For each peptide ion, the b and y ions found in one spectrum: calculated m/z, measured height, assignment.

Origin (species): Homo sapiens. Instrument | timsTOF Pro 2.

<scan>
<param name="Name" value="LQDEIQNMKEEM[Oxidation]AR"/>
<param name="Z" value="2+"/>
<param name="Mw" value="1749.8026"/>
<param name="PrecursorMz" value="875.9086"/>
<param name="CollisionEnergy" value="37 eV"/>
<mzs>1509.667 1265.598 1152.514 1024.455 910.412 841.405 779.372 727.362 522.234 486.219</mzs>
<intensities>0.280 0.477 0.545 0.538 0.280 1.000 0.424 0.076 0.432 0.538</intensities>
<annotation>"y12" "y10" "y9" "y8" "y7" "b7" "y6" "b6" "y4" "b4"</annotation>
</scan>

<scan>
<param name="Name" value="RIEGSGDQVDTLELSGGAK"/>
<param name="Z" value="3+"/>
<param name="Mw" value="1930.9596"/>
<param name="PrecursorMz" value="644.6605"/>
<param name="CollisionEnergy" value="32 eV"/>
<mzs>1158.539 1089.579 1057.491 990.510 942.464 875.483 843.396 829.405 774.436 715.337 700.836 661.352 600.310 579.773 543.289 532.309 456.257 422.201 399.235 358.172</mzs>
<intensities>0.286 0.042 0.198 0.210 0.294 0.105 0.592 0.172 0.198 0.391 0.395 1.000 0.365 0.206 0.198 0.235 0.198 0.307 0.219 0.462</intensities>
<annotation>"b11" "y11" "b10" "y10" "b9" "y9" "b8" "b16(2+)" "y8" "b7" "b13(2+)" "y7" "b6" "b11(2+)" "b5" "y6" "b4" "b8(2+)" "b3" "b7(2+)"</annotation>
</scan>

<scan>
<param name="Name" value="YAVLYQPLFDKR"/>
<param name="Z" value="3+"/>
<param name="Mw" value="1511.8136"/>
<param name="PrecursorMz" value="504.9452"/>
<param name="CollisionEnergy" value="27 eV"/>
<mzs>1179.652 1066.568 903.505 775.446 738.382 678.393 675.382 639.864 610.324 590.330 565.309 533.788 452.256 447.260 418.241 388.227 334.176 303.214 235.108</mzs>
<intensities>0.117 0.176 0.351 1.000 0.229 0.245 0.452 0.250 0.128 0.314 0.394 0.463 0.681 0.170 0.340 0.399 0.309 0.681 0.447</intensities>
<annotation>"y9" "y8" "y7" "y6" "b6" "y5" "y11(2+)" "y10(2+)" "b5" "y9(2+)" "y4" "y8(2+)" "y7(2+)" "b4" "y3" "y6(2+)" "b3" "y2" "b2"</annotation>
</scan>

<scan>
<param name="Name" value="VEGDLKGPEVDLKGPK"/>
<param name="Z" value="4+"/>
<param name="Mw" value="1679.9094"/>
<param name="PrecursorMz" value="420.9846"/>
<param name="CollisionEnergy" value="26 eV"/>
<mzs>1039.578 982.557 925.463 885.504 796.420 756.461 726.906 657.393 640.882 584.340 542.366 520.293 491.782 429.282 378.734 301.187</mzs>
<intensities>0.398 0.204 0.398 0.204 0.369 0.583 0.699 0.553 0.515 0.631 0.223 0.602 1.000 0.291 0.806 0.563</intensities>
<annotation>"y10" "y9" "b9" "y8" "b8" "y7" "y14(2+)" "y6" "y12(2+)" "y11(2+)" "y5" "y10(2+)" "y9(2+)" "y4" "y7(2+)" "y3"</annotation>
</scan>

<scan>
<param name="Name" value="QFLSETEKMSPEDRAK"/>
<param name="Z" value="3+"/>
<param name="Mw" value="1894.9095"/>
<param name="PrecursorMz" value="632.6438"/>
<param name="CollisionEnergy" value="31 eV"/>
<mzs>1190.583 1181.551 1061.541 963.478 933.446 884.433 835.383 810.898 802.405 754.357 715.373 710.840 646.319 618.321 605.293 595.795 591.279 547.763 531.274 489.278 476.250 467.227 401.706 389.218 374.251 358.190 276.134</mzs>
<intensities>0.227 0.192 0.143 0.172 0.236 0.926 0.049 0.976 0.764 0.729 1.000 0.448 0.478 0.246 0.271 0.438 0.207 0.177 0.207 0.261 0.310 0.133 0.355 0.217 0.123 0.379 0.212</intensities>
<annotation>"y10" "b10" "y9" "b8" "y8" "y15(2+)" "b7" "y14(2+)" "y7" "y13(2+)" "y6" "y12(2+)" "y11(2+)" "y5" "b5" "y10(2+)" "b10(2+)" "b9(2+)" "y9(2+)" "y4" "b4" "y8(2+)" "y7(2+)" "b3" "y3" "y6(2+)" "b2"</annotation>
</scan>

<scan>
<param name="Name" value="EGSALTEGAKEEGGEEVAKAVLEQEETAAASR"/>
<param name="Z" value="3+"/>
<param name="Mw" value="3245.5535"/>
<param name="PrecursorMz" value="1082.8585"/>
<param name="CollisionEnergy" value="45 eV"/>
<mzs>1451.717 1395.175 1280.130 1271.611 1204.580 972.463 962.454 705.353 475.262</mzs>
<intensities>0.488 0.775 0.325 1.000 0.925 0.850 0.413 0.525 0.650</intensities>
<annotation>"y28(2+)" "y27(2+)" "y25(2+)" "b25(2+)" "y11" "b20(2+)" "y9" "y7" "y5"</annotation>
</scan>

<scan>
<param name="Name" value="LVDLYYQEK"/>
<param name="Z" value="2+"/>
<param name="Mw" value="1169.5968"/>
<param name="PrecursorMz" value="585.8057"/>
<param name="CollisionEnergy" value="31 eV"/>
<mzs>1057.520 1024.499 958.452 843.425 767.397 730.341 567.277 404.214 328.187</mzs>
<intensities>0.589 0.357 1.000 0.482 0.562 0.232 0.821 0.428 0.562</intensities>
<annotation>"y8" "b8" "y7" "y6" "b6" "y5" "y4" "y3" "b3"</annotation>
</scan>

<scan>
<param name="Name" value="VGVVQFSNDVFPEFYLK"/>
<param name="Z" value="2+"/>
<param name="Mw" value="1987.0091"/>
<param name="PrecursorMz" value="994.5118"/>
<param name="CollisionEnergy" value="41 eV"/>
<mzs>1418.695 1358.663 1271.631 1192.600 1045.531 1042.561 946.463 943.492 831.436 796.424 717.393 699.371 630.361 570.329 483.293 423.260 355.234 260.197 256.166</mzs>
<intensities>0.115 0.490 0.115 0.323 1.000 0.677 0.438 0.427 0.260 0.917 0.531 0.490 0.375 0.240 0.552 0.812 0.708 0.698 0.635</intensities>
<annotation>"b13" "y11" "y10" "b11" "b10" "y8" "b9" "y7" "b8" "y6" "b7" "y5" "b6" "y4" "b5" "y3" "b4" "y2" "b3"</annotation>
</scan>